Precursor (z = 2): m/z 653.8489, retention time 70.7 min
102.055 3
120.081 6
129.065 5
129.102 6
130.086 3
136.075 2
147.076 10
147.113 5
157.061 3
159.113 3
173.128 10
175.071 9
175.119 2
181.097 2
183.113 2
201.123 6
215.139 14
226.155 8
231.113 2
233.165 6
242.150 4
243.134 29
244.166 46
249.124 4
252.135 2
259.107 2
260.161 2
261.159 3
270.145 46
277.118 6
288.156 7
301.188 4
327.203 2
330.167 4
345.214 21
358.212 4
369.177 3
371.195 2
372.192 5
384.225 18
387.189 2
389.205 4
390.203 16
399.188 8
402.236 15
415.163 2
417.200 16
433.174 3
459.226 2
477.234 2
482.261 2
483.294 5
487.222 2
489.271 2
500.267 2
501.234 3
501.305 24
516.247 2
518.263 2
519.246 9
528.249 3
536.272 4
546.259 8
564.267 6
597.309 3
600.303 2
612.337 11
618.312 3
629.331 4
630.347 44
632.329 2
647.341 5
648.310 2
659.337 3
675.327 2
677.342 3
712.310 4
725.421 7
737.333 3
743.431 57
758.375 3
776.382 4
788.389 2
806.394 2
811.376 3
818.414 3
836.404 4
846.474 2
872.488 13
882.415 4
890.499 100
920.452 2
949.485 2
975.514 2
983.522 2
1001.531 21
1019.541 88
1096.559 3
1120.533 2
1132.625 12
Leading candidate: SSIEFIEVGTPK
Posterior probability: 99%
Competing matches: none close
Monoisotopic mass: 1305.6816 Da | Bonds covered: 10 of 11 | Measured neutral mass: 1305.683 Da
Assigned peaks:
mz,ion
147.113,y1
244.166,y2
345.214,y3
402.236,y4
501.305,y5
630.347,y6
743.431,y7
890.499,y8
1019.541,y9
1132.625,y10
175.071,b2
288.156,b3
417.200,b4
564.267,b5
806.394,b7
129.102,y1-H2O
130.086,y1-NH3
226.155,y2-H2O
327.203,y3-H2O
384.225,y4-H2O
483.294,y5-H2O
612.337,y6-H2O
725.421,y7-H2O
872.488,y8-H2O
1001.531,y9-H2O
157.061,b2-H2O
270.145,b3-H2O
399.188,b4-H2O
546.259,b5-H2O
659.337,b6-H2O
788.389,b7-H2O
147.076,a2
260.161,a3
389.205,a4
536.272,a5
173.128,int. SI-CO
183.113,int. SI-H2O
201.123,int. SI
215.139,int. IE-CO
233.165,int. FI-CO
243.134,int. IE
249.124,int. EF-CO
259.107,int. EF-H2O
261.159,int. FI
277.118,int. EF
330.167,int. SIE
372.192,int. IEF-H2O
387.189,int. EVGT
390.203,int. IEF
477.234,int. SIEF
489.271,int. FIEV
519.246,int. EFIE
102.055,immonium E
120.081,immonium F

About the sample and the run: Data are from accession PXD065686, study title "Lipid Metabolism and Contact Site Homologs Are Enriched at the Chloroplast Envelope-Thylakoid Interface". Sample from Lathyrus oleraceus. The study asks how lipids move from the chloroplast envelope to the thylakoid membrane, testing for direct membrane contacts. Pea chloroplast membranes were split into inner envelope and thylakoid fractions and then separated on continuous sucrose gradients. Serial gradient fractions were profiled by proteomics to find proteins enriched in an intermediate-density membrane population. Conditions of this sample: material: chloroplast membrane fraction; extract: sucrose gradient membrane fraction, in-gel tryptic digest. The digest was prepared with trypsin. Acquisition instrument: Orbitrap Eclipse.